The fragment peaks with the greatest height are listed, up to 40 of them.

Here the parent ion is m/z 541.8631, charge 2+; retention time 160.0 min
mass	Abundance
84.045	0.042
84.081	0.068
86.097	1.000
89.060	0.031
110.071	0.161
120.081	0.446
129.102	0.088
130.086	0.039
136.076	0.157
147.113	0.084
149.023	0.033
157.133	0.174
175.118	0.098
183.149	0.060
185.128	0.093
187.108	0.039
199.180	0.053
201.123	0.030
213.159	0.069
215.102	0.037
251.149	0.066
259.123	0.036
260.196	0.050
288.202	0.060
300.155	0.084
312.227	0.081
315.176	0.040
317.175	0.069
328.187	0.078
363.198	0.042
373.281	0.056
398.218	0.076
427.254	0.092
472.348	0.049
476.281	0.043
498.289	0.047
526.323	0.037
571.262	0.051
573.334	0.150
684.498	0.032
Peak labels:
| m/z | ion |
|---|---|
| 147.113 | y_1 +K |
| 260.196 | y_2 +L |
| 373.281 | y_3 +L |
| 472.348 | y_4 +V |
| 684.498 | y_6 +LV |
| 185.128 | b_2 +IA |
| 300.155 | b_3 +D |
| 129.102 | y_1-H2O |
| 130.086 | y_1-NH3 |
| 157.133 | a_2 |
| 187.108 | int. DV-CO |
| 213.159 | int. VL |
| 215.102 | int. DV |
| 312.227 | int. VLV |
| 328.187 | int. DVL |
| 427.254 | int. DVLV |
| 84.081 | K-NH3 immonium |
| 86.097 | L/I immonium |
Shortlist:
1) IADVLVVLLK - 99%
Mods: none
Calculated monoisotopic mass: 1081.7111 Da
Precursor error: +0.5 ppm
Cleavages seen: 7 of 9
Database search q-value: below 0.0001

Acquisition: organism=Schistosoma mansoni. Conditions of this sample: material: male posterior third (back end); time: adult, 45 days after mouse infection; sex: male. The peptides come from proteins digested with trypsin.